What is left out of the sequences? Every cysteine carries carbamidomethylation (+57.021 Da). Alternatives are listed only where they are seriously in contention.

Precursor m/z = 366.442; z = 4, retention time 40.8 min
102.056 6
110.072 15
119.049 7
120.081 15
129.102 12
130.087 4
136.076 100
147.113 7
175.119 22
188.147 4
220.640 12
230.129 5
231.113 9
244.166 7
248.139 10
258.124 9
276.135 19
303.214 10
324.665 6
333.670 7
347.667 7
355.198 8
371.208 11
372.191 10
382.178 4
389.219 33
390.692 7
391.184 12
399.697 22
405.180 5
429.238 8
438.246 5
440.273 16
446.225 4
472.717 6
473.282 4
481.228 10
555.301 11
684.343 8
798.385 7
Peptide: QFLIYNEDHKR
How sure: 99%
Modifications: none
Share of listed intensity explained: 78%
Bonds covered: 9 of 10
From protein: Macrophage mannose receptor 1 (MRC1, P22897)
Location: 24-34
Protein's organism: Homo sapiens
Order not shown by the fragments: Q1-F2
Fragment ions:
immonium E 102.056
immonium H 110.072
immonium F 120.081
immonium Y 136.076
y(1) 175.119
y(3)++ 220.640
a(2) 248.139
b(2)-H2O 258.124
b(2) 276.135
y(2) 303.214
y(5)-H2O++ 333.670
b(3)-H2O 371.208
b(3)-NH3 372.191
b(3) 389.219
y(6)-H2O++ 390.692
y(6)-NH3++ 391.184
y(6)++ 399.697
y(3) 440.273
y(7)-NH3++ 472.717
y(7)++ 481.228
y(4) 555.301
y(5) 684.343
y(6) 798.385

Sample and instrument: Sample organism: Homo sapiens. Experimental condition: material: kidney tissue; method: LC-MS/MS, Q Exactive HF. Digestion enzyme: trypsin. Fragmentation used: HCD.